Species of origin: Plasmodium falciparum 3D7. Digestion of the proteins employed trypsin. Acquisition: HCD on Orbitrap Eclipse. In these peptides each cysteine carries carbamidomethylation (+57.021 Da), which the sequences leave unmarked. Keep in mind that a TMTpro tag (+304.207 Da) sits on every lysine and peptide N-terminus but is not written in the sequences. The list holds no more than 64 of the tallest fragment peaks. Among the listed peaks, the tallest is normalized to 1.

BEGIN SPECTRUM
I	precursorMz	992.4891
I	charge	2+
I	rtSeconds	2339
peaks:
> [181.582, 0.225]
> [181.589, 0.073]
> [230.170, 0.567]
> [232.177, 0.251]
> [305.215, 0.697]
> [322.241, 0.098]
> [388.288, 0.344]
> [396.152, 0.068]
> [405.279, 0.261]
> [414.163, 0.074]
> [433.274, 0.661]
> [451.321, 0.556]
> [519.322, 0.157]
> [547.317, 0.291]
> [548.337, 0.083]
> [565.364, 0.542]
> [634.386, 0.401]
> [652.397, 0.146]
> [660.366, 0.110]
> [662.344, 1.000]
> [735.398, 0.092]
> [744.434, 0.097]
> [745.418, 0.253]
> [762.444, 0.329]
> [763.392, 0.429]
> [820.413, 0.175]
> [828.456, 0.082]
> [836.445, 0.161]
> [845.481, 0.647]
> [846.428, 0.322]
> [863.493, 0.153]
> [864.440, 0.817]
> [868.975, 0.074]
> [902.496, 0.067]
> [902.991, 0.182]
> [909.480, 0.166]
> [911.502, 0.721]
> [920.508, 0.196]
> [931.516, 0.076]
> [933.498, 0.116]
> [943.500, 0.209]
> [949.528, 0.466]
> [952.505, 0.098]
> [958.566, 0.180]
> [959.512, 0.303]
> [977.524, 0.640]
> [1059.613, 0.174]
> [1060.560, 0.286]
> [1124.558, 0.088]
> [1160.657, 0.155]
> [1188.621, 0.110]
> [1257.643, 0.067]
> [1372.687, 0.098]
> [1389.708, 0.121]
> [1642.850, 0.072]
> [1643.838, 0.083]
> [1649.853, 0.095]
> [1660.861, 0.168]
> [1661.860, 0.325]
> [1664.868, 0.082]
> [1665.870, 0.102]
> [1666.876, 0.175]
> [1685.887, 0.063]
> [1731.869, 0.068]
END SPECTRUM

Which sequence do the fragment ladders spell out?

The precursor m/z of 992.4891 at charge 2+ translates to a neutral mass of 1982.964 Da.

Starting from a proton (1.007), the b series reads from the N-terminus:
b1 433.274: +432.267 = Q with the terminal +304.21
b2 547.317: +114.043 = N
b3 662.344: +115.027 = D
b4 763.392: +101.048 = T
b5 864.440: +101.048 = T
b6 977.524: +113.084 = L/I
b7 1124.558: +147.034 = M(+15.99)
From the final b ion to the full peptide (MH+, water subtracted): 841.40 = a stretch that the mass alone does not identify

Reading, N- to C-terminus: QNDTTLM[Oxidation]<gap 841.40> (unresolved stretches are given as masses). Mass does not tell L from I, so L stands for either.

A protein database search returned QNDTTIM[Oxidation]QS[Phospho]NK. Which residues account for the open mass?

- QS[Phospho]NK[TMTpro]: calculated 841.402, observed 841.40
Calculated mass 1982.963 Da; observed 1982.964 Da.

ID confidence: confident
Annotated peaks:
305.215  intact tag
405.279  a1
433.274  b1
451.321  y1
519.322  a2
547.317  b2
548.337  y2-NH3
565.364  y2
634.386  y3-H3PO4
662.344  b3
735.398  a4
762.444  y4-H3PO4
763.392  b4
836.445  a5
846.428  b5-H2O
864.440  b5
909.480  y5-H3PO4
943.500  p-H3PO4++
949.528  a6
959.512  b6-H2O
977.524  b6
1060.560  b7-CH4SO
1124.558  b7
1188.621  b8-CH4SO